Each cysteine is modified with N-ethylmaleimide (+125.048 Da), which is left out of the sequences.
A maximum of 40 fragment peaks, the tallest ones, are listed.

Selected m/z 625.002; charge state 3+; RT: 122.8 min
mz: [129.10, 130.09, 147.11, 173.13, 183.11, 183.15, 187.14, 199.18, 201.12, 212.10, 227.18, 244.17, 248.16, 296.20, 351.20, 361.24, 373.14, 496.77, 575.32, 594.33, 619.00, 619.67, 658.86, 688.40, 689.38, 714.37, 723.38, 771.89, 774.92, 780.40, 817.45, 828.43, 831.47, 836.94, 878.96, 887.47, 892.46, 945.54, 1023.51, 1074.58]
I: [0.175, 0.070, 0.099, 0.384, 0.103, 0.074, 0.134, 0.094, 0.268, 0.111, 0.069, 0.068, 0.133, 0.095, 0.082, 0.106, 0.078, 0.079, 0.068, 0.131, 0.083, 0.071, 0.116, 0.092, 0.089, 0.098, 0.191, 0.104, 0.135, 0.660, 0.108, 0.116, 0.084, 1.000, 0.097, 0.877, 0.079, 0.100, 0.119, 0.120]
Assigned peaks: [(147.11, "y1"), (248.16, "y2"), (361.24, "y3"), (689.38, "y6"), (817.45, "y7"), (945.54, "y8"), (1074.58, "y9"), (594.33, "y10²⁺"), (658.86, "y11²⁺"), (723.38, "y12²⁺"), (780.40, "y13²⁺"), (836.94, "y14²⁺"), (887.47, "y15²⁺"), (201.12, "b2"), (129.10, "y1-H2O"), (130.09, "y1-NH3"), (714.37, "y12-H2O²⁺"), (771.89, "y13-NH3²⁺"), (828.43, "y14-NH3²⁺"), (878.96, "y15-NH3²⁺"), (183.11, "b2-H2O"), (296.20, "b3-H2O"), (173.13, "a2"), (619.00, "precursor-H2O³⁺"), (373.14, "int(NEE)")]
Call: VTLNEELEKQQAELTK
Chance of being right: 0.99
Other contenders: none found
Elemental formula: C80H137N21O30
Calculated mass: 1871.9840 Da
Matched intensity: 80%
Bond coverage: 13 of 15
Organism: Drosophila melanogaster
Measured neutral mass: 1871.984 Da

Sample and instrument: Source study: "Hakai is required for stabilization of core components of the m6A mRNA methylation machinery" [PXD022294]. The origin of the sample is Drosophila melanogaster. Conditions of this sample: strain: S2R+; material: cells; genotype: control knockdown (lacZ dsRNA). Cleaved with trypsin. The fragmentation method was HCD, and the measurements were made on Q Exactive Plus.